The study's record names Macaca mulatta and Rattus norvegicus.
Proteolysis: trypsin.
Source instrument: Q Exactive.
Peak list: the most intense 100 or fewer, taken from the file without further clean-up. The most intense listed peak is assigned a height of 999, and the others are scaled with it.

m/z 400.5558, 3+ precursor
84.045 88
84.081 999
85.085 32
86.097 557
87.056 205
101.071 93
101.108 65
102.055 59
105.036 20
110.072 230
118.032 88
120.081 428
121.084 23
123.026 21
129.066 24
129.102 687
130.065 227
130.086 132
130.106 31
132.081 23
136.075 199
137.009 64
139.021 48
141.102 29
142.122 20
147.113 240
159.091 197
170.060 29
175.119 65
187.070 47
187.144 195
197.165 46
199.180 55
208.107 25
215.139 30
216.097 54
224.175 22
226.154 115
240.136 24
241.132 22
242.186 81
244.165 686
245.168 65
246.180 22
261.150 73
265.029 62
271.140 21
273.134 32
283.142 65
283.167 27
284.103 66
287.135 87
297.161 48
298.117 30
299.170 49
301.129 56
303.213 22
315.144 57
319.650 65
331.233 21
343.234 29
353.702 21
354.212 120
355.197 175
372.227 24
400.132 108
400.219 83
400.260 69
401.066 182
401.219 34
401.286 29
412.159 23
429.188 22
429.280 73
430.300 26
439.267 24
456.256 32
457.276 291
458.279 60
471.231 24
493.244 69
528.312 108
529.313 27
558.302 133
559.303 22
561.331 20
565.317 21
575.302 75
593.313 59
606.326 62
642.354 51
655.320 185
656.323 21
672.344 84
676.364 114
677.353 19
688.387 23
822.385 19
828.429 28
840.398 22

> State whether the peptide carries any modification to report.
Nope.

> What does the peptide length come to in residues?
Residue count: 11.

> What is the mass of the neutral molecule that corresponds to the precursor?
With 1.00728 as the proton mass, (m/z − 1.00728) × 3 = 1198.646 Da.

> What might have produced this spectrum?
KLTGGANWQPK (secure)

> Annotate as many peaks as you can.
147.113: y1; 244.165: y2; 372.227: y3; 558.302: y4; 672.344: y5; 242.186: b2; 343.234: b3; 457.276: b5; 528.312: b6; 642.354: b7; 828.429: b8; 129.102: y1-18; 130.086: y1-17; 226.154: y2-18; 354.212: y3-18; 355.197: y3-17; 271.140: y4-17(2+); 655.320: y5-17; 840.398: y8-17; 471.231: y9-17(2+); 224.175: b2-18; 439.267: b5-18; 101.108: a1; 429.280: a5; 216.097: int TGG; 287.135: int TGGA; 429.188: int NWQ; 84.045: Q-17 immonium; 84.081: K-17 immonium; 86.097: L/I immonium; 87.056: N immonium; 101.071: Q immonium; 159.091: W immonium; 85.085: K-17 immonium 13C; 130.106: y1-18 13C; 245.168: y2 13C; 458.279: b5 13C; 529.313: b6 13C; 559.303: y4 13C; 656.323: y5-17 13C

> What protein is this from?
Clathrin coat assembly protein AP180 (Snap91, Q05140, Rattus norvegicus), residues 800 to 810 (shared; other genes: 1).

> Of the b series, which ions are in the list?
b2, b3, b5, b6, b7 and b8.